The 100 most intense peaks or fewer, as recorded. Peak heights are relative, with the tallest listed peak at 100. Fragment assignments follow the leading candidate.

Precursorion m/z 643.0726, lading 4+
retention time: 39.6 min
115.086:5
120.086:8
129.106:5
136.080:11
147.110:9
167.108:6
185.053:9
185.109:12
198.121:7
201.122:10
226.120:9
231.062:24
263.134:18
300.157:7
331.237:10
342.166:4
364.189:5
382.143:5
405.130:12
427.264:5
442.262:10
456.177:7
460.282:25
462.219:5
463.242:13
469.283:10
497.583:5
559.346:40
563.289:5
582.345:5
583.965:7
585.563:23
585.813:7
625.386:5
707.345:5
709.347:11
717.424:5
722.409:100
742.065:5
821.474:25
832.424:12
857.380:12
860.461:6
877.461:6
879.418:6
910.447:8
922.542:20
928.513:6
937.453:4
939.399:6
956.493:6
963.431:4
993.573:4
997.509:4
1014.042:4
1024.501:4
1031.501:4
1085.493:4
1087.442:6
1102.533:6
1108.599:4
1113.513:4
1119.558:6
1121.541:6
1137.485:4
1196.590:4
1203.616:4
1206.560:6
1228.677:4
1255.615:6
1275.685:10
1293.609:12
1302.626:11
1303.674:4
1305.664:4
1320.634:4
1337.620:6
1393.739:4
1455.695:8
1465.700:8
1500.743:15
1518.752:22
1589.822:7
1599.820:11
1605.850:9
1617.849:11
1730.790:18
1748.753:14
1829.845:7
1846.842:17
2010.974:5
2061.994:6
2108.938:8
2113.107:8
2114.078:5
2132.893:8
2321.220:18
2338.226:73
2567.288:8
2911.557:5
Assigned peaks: y1 (147.110), y3 (331.237), y4 (460.282), y5 (559.346), y6 (722.409), y7 (821.474), y8 (922.542), y9 (993.573), y15^2 (877.461), y17^2 (1014.042), y18 (2114.078), b2 (231.062), b4 (456.177), b9 (1087.442), b15 (1748.753), y4-H2O (442.262), y20-H2O (2321.220), b15-H2O (1730.790), b16-H2O (1829.845), internal VEA (300.157), internal TVY (364.189)
Peptide: DDPQSSWDRVKDFATVYVEAIK (0.99)
Elemental formula: C115H173N29O38
Precursor mass error: +4.5 ppm
Matched intensity: 35%
Bond coverage: 13 of 21
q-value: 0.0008
Taxon: Bos taurus

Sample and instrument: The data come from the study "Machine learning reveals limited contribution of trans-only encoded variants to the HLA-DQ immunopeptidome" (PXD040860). The specimen is from Homo sapiens. Sample conditions: run type: fraction series; strain: IHW09093; material: HLA-homozygous B lymphoblastoid cells; medium: RPMI with 15% fetal bovine serum and sodium pyruvate; extract: HLA-DQ-bound peptides (SPVL3 antibody affinity eluate); fraction: RP-HPLC fraction 26. No enzymatic digestion preceded the measurement of these peptides. The peptides were measured on TripleTOF 5600.